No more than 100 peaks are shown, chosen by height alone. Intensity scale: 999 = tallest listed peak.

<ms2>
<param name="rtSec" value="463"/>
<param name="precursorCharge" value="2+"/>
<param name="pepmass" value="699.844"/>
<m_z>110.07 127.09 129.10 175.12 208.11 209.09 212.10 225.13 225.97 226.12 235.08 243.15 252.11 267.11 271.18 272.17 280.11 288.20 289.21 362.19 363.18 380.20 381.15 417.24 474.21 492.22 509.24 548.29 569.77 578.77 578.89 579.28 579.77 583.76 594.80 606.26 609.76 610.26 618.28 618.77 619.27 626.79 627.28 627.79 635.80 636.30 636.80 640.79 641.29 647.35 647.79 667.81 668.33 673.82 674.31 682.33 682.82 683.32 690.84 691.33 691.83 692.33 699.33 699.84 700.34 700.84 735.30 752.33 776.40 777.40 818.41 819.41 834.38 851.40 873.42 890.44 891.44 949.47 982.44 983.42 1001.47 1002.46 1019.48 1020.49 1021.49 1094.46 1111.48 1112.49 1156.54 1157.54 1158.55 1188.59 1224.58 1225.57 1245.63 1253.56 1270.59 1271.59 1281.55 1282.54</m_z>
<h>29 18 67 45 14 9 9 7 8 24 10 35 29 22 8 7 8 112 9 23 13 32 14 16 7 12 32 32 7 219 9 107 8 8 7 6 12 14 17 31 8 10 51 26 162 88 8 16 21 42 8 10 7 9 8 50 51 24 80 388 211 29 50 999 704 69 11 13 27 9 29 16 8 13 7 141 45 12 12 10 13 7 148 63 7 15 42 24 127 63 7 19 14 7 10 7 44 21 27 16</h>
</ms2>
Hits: {"KNHENEVMELR": 0.99}
Chemical formula: C57H95N19O20S
Backbone bonds with an ion: 10 of 10
Precursor neutral mass: 1397.673 Da
Residues whose order the peaks leave open: none
Fragment assignments: 110.07 H immonium | 175.12 y1 | 225.13 b2-H2O | 226.12 b2-NH3 | 243.15 b2 | 252.11 internal NH | 267.11 internal HE | 271.18 y2-NH3 | 288.20 y2 | 289.21 y2 iso1 | 362.19 b3-H2O | 363.18 b3-NH3 | 380.20 b3 | 381.15 internal NHE | 417.24 y3 | 492.22 b4-NH3 | 509.24 b4 | 548.29 y4 | 569.77 y9-H2O++ | 578.77 y9++ | 579.28 y9++ iso1 | 579.77 y9++ iso2 | 606.26 b5-NH3 | 626.79 y10-H2O++ | 627.28 y10-NH3++ | 627.79 y10-NH3++ iso1 | 635.80 y10++ | 636.30 y10++ iso1 | 636.80 y10++ iso2 | 647.35 y5 | 690.84 precursor-H2O++ | 691.33 precursor-NH3++ | 691.83 precursor-NH3++ iso1 | 692.33 precursor-NH3++ iso2 | 699.84 precursor++ | 700.34 precursor++ iso1 | 700.84 precursor++ iso2 | 735.30 b6-NH3 | 752.33 b6 | 776.40 y6 | 777.40 y6 iso1 | 834.38 b7-NH3 | 851.40 b7 | 873.42 y7-NH3 | 890.44 y7 | 891.44 y7 iso1 | 982.44 b8 | 1001.47 y8-H2O | 1019.48 y8 | 1020.49 y8 iso1 | 1021.49 y8 iso2 | 1094.46 b9-NH3 | 1111.48 b9 | 1112.49 b9 iso1 | 1156.54 y9 | 1157.54 y9 iso1 | 1158.55 y9 iso2 | 1224.58 b10 | 1225.57 b10 iso1 | 1253.56 y10-NH3 | 1270.59 y10 | 1271.59 y10 iso1

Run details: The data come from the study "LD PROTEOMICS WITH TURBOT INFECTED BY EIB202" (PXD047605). Taxon: Scophthalmus maximus. Turbot were injected intraperitoneally with PBS, live Edwardsiella piscicida EIB202, or inactivated EIB202 to test how immune stimulation changes the liver lipid droplet proteome. Liver lipid droplets were isolated 48 hours after injection and analysed by label-free quantitative proteomics. Recorded for this sample: material: liver lipid droplets; time: 48 hours post-injection; treatment: PBS injection (control). For digestion, trypsin was used. Instrument: Q Exactive HF, HCD.